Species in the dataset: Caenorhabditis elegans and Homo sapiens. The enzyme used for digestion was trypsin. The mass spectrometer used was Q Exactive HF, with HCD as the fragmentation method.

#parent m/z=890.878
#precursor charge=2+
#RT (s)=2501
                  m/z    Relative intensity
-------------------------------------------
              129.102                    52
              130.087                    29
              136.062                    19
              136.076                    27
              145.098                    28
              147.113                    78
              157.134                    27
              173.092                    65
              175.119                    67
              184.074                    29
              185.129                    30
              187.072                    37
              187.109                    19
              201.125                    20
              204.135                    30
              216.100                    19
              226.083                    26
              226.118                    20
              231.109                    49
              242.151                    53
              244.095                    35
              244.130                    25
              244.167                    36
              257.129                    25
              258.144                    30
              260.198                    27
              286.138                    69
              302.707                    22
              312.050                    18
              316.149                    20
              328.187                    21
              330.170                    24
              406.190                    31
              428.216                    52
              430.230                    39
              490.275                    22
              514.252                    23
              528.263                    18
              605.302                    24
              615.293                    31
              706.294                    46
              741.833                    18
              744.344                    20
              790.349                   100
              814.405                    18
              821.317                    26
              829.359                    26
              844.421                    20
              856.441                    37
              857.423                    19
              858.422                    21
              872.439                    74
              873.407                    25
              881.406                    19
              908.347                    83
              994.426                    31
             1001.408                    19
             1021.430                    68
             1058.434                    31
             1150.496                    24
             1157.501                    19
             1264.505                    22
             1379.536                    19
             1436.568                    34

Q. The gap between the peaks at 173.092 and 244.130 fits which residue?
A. They sit 71.038 apart, and that matches alanine (A) (residue mass 71.037).

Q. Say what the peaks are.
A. y1 = 175.12, y3 = 406.19, y6 = 706.29, y7 = 821.32, y8 = 908.35, y9 = 1021.43, y10 = 1150.50, y11 = 1264.51, y12 = 1379.54, y13 = 1436.57, b2 = 173.09, b3 = 244.13, b9 = 873.41, b3-H2O = 226.12, b11-NH3 = 1058.43, a2 = 145.10, int. LSD = 316.15

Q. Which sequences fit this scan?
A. TAATGDNELSDANDAC(cam)R
Reliability: firm, 99%
Other contenders: nothing close

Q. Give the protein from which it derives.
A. DUF19 domain-containing protein (CELE_D1086.11, C6KRN4, Caenorhabditis elegans), residues 190 to 206.

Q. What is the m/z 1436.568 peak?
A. m/z 1436.568 corresponds to y13, i.e. the last 13 residues (GDNELSDANDACR), charge 1+.